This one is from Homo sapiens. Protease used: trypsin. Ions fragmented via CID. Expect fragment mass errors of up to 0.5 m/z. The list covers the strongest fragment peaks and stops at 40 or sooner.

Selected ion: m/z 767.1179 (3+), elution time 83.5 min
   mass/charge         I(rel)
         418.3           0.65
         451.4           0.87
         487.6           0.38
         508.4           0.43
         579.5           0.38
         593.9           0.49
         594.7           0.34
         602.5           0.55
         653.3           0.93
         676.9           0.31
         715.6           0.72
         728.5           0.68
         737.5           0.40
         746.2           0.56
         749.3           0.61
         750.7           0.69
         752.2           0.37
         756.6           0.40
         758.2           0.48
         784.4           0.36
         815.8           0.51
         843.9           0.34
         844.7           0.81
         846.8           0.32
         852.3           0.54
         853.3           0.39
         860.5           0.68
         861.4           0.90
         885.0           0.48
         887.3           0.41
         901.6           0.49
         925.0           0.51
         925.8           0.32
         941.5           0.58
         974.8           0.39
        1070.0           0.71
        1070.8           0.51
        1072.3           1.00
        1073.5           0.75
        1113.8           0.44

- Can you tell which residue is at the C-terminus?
  K = lysine.

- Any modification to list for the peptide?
  Yes. Modification entry: a TMTpro tag on the N-terminus and a TMTpro tag on K16.

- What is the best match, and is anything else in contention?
  [TMTpro]-IIAIEGPDLVNGSHQK[TMTpro]
P(correct): 0.99
Other possibilities: nothing close

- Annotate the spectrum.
  y1 at 451.4; y2 at 579.5; y5 at 860.5; y6 at 974.8; y8^2+ at 593.9; y11^2+ at 728.5; y14^2+ at 885.0; y15^2+ at 941.5; b1 at 418.3; b3 at 602.5; b4 at 715.6; b5 at 844.7; b6 at 901.6; b8 at 1113.8; b12^2+ at 749.3; b14^2+ at 861.4; b15^2+ at 925.0

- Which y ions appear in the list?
  y1, y2, y5, y6, y8, y11, y14 and y15.

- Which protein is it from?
  Serine/threonine-protein kinase haspin (HASPIN, Q8TF76), residues 512 to 527.

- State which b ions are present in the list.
  b1, b3, b4, b5, b6, b8, b12, b14 and b15.